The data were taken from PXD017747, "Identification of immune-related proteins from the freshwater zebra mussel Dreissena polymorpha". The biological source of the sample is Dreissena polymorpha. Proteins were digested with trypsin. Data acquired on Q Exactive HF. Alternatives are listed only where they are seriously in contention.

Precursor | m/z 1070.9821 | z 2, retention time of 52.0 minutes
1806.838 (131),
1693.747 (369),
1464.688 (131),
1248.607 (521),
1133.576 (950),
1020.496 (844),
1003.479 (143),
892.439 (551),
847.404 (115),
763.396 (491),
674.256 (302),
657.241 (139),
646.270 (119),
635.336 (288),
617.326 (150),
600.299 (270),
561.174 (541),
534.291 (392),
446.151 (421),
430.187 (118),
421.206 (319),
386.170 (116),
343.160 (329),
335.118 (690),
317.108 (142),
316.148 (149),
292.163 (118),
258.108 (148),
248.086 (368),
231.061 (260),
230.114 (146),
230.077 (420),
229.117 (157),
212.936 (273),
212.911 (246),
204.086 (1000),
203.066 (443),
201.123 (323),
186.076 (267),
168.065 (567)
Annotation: 248.09 is y2 +DN | 335.12 is y3 +S | 292.16 is b2 +KY | 421.21 is b3 +E | 534.29 is b4 +L | 635.34 is b5 +T | 763.40 is b6 +Q | 892.44 is b7 +E | 1020.50 is b8 +Q | 1133.58 is b9 +I | 1248.61 is b10 +D | 1464.69 is b12 +SE | 1693.75 is b14 +ND | 1806.84 is b15 +I | 230.08 is y2-H2O | 231.06 is y2-NH3 | 317.11 is y3-H2O | 430.19 is y4-H2O | 617.33 is b5-H2O | 1003.48 is b8-NH3 | 201.12 is IS internal | 203.07 is DS internal | 229.12 is ID internal | 230.11 is TQ internal | 258.11 is QE internal | 316.15 is IDS internal | 343.16 is NDI internal | 446.15 is DSEN internal
Peptide candidates:
1. KYELTQEQIDSENDISDN 99%
Mods: none; Formula: C88H137N23O39; Precursor mass error: +2.4 ppm; Intensity explained: 71%; Bonds covered: 13 of 17; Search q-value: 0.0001; Protein: Peptidyl-prolyl cis-trans isomerase (DPMN_112725, A0A9D4KH20); Observed mass: 2139.950 Da; Order taken from the database: K1-Y2, S11-E12, N13-D14, D17-N18